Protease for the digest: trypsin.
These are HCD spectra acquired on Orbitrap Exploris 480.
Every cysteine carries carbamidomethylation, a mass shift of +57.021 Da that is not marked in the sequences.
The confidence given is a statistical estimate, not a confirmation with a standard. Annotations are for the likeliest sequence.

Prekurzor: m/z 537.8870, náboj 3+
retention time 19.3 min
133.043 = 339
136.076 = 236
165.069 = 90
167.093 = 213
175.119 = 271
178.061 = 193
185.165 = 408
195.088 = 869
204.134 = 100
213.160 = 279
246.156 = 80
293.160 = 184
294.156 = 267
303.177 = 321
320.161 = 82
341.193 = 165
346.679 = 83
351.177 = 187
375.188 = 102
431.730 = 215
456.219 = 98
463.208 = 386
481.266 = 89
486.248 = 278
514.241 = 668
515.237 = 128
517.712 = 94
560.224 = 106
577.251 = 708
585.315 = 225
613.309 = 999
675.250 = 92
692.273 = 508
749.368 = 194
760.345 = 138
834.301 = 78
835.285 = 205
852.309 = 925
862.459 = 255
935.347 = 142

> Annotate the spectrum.
y1 +R at 175.119, y2 +A at 246.156, y3 +G at 303.177, y4 +C at 463.208, y5 +N at 577.251, y6 +D at 692.273, y7 +C at 852.309, b2 +GH at 195.088, b3 +V at 294.156, b4 +G at 351.177, b5 +Y at 514.241, b6 +V at 613.309, b7 +M(ox) at 760.345, y5-NH3 at 560.224, y6-NH3 at 675.250, y7-H2O at 834.301, y7-NH3 at 835.285, y8-CH4SO at 935.347, a2 at 167.093, a5 at 486.248, a6 at 585.315, internal VGY at 320.161, imm(C(cam)) at 133.043, imm(Y) at 136.076

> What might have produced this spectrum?
GHVGYVM(ox)CDNCGAR
Probability: 0.99
Other candidates: none

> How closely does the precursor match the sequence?
By calculation the m/z is 537.8869, which means an error of +0.2 ppm.

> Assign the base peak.
For m/z 613.309, the assignment is b6: the first 6 residues (GHVGYV), charge 1+.

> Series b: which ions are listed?
b2, b3, b4, b5, b6 and b7.

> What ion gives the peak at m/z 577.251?
The ion at m/z 577.251 is y5, corresponding to the last 5 residues (NCGAR), charge 1+.